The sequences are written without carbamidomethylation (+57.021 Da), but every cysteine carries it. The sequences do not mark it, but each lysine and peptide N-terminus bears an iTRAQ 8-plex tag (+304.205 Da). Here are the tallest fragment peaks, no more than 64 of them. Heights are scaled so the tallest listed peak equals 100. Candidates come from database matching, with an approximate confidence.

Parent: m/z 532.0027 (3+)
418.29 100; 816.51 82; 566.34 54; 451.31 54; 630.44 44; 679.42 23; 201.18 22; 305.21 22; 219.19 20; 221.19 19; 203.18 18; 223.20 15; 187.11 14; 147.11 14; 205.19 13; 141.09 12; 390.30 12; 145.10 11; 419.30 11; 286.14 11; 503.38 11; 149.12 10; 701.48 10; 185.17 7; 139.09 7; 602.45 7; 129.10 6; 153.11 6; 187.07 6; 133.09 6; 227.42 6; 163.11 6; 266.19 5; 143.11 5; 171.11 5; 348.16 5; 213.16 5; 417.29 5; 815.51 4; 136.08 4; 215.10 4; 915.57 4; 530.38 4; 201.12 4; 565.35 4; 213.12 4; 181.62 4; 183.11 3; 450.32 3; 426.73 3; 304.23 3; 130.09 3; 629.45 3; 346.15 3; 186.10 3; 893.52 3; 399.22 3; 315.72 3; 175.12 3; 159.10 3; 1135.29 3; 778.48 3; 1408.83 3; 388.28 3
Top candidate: LLVADVLDK
Confidence: 0.99
Modifications: only the fixed ones; Calculated mass: 1592.9963 Da; Share of listed intensity explained: 61%; Backbone bonds with an ion: 7 of 8; Observed mass: 1592.986 Da; Residues whose order the peaks leave open: L2-V3
Marked peaks:
418.29 100 b1+; 816.51 82 b5+; 566.34 54 y2+; 451.31 54 y1+; 630.44 44 b3+; 679.42 23 y3+; 201.18 22 none; 305.21 22 tag ion; 219.19 20 none; 221.19 19 none; 203.18 18 none; 223.20 15 none; 187.11 14 internal DV-CO; 147.11 14 none; 205.19 13 none; 141.09 12 none; 390.30 12 a1+; 145.10 11 none; 419.30 11 none; 286.14 11 internal VAD; 503.38 11 a2+; 149.12 10 none; 701.48 10 b4+; 185.17 7 none; 139.09 7 none; 602.45 7 a3+; 129.10 6 none; 153.11 6 none; 187.07 6 internal AD; 133.09 6 none; 227.42 6 none; 163.11 6 none; 266.19 5 none; 143.11 5 none; 171.11 5 internal VA; 348.16 5 none; 213.16 5 internal LV; 417.29 5 none; 815.51 4 none; 136.08 4 none; 215.10 4 internal DV; 915.57 4 b6+; 530.38 4 none; 201.12 4 none; 565.35 4 none; 213.12 4 none; 181.62 4 none; 183.11 3 none; 450.32 3 none; 426.73 3 none; 304.23 3 none; 130.09 3 none; 629.45 3 none; 346.15 3 none; 186.10 3 none; 893.52 3 y5+; 399.22 3 internal LVAD; 315.72 3 none; 175.12 3 none; 159.10 3 none; 1135.29 3 none; 778.48 3 none; 1408.83 3 none; 388.28 3 none

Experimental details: This one is from Capra hircus. Sample details: strain: Anhui white goat; material: ovary; itraq mix: prepubertal and pubertal ovaries. Protein cleavage by trypsin. The instrument in this experiment was Q Exactive HF.